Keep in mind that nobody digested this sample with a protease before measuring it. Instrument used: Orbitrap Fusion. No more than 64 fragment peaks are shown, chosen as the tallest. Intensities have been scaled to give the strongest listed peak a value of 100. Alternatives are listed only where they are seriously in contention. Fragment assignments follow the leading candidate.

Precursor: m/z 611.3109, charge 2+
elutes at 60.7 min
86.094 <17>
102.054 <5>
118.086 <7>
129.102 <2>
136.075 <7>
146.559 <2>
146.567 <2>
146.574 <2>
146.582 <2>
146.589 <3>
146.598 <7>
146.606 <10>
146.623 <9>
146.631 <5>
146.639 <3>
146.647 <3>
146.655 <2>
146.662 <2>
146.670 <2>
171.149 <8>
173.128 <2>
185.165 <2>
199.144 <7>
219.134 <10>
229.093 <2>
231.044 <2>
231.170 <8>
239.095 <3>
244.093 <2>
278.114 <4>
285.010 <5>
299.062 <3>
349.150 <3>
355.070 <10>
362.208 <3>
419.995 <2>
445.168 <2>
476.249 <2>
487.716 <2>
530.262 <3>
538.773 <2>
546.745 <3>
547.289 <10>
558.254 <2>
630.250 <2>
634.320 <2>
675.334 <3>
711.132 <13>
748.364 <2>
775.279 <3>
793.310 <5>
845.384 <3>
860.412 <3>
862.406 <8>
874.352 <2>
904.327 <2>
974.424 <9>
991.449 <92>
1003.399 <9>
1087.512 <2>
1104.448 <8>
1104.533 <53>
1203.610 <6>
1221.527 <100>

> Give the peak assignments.
imm(L/I) (86.094); imm(E) (102.054); y1+ (118.086); imm(Y) (136.075); a2+ (171.149); b2+ (199.144); int. NN (229.093); y2+ (231.170); int. NE (244.093); int. YN (278.114); int. YNA (349.150); b3+ (362.208); int. SNNE (445.168); b4+ (476.249); b5-NH3+ (530.262); b5+ (547.289); b6+ (634.320); y6+ (675.334); b7+ (748.364); b8-NH3+ (845.384); y8+ (860.412); b8+ (862.406); b9-NH3+ (974.424); b9+ (991.449); b10-NH3+ (1087.512); b10+ (1104.533)

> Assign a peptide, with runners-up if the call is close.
{"VVYNASNNELV": "99%"}

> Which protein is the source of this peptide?
Small ribosomal subunit protein eS8 (RPS8, P62241), residues 81 to 91.